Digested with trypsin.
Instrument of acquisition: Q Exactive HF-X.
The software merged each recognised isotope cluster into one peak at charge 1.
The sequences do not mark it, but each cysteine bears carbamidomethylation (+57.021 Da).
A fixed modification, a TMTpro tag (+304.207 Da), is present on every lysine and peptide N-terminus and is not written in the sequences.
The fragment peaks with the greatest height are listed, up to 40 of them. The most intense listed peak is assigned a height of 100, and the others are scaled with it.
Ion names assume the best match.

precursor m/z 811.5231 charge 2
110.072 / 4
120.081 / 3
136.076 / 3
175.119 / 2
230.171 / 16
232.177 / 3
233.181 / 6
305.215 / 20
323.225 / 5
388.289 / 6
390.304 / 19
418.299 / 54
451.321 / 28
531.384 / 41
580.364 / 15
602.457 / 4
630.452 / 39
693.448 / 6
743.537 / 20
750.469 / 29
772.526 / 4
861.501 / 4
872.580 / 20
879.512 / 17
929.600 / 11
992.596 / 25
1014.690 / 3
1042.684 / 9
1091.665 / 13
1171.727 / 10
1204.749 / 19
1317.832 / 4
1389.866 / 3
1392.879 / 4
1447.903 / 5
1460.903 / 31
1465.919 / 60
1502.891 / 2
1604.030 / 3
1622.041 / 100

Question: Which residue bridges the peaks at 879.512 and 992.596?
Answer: The match is leucine or isoleucine (L/I): gap 113.084, residue mass 113.084.

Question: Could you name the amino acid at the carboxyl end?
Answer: Lysine, symbol K.

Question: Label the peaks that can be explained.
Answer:
451.321,y1 +K
580.364,y2 +E
693.448,y3 +L
750.469,y4 +G
879.512,y5 +E
992.596,y6 +L
1091.665,y7 +V
1204.749,y8 +L
418.299,b1 +I
531.384,b2 +L
630.452,b3 +V
743.537,b4 +L
872.580,b5 +E
929.600,b6 +G
1042.684,b7 +L
1171.727,b8 +E
861.501,y5-H2O
390.304,a1
602.457,a3
1014.690,a7
1622.041,precursor
305.215,cleaved tag

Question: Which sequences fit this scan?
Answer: ILVLEGLEK - high, 99%